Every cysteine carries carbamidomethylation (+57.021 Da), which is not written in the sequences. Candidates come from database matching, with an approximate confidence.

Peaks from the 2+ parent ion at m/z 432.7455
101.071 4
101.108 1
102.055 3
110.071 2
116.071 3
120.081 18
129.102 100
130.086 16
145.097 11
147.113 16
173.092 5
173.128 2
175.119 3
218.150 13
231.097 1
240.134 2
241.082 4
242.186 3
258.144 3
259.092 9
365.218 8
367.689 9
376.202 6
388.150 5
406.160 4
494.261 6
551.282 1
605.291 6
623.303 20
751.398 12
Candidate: LKEEFAK
Probability: 99%
Competing matches: n/a
Formula: C40H65N9O12
Monoisotopic mass: 863.4753 Da
Error: +1.4 ppm
Matched intensity: 89%
Bonds covered: 6 of 6
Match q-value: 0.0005
Protein match: 1-Cys peroxiredoxin (Synpcc7942_2449, Q31KE0)
Taxon: Synechococcus elongatus
Precursor neutral mass: 863.476 Da
Peak identities:
101.071 4 ?
101.108 1 imm(K)
102.055 3 imm(E)
110.071 2 ?
116.071 3 ?
120.081 18 imm(F)
129.102 100 y1-H2O
130.086 16 y1-NH3
145.097 11 ?
147.113 16 y1
173.092 5 ?
173.128 2 ?
175.119 3 ?
218.150 13 y2
231.097 1 internal EE-CO
240.134 2 internal KE-H2O
241.082 4 internal EE-H2O
242.186 3 b2
258.144 3 internal KE
259.092 9 internal EE
365.218 8 y3
367.689 9 y6-NH3++
376.202 6 y6++
388.150 5 internal EEF-H2O
406.160 4 internal EEF
494.261 6 y4
551.282 1 ?
605.291 6 y5-H2O
623.303 20 y5
751.398 12 y6

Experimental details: Species sampled: Synechococcus elongatus PCC 7942 = FACHB-805. Experimental condition: strain: PCC 7942; material: isolated thylakoid membranes; genotype: wild type; medium: BG11; treatment: growth light (40 µmol photons m-2 s-1); time: 14 days. Enzymatic digestion was performed using trypsin. Instrument of acquisition: Q Exactive.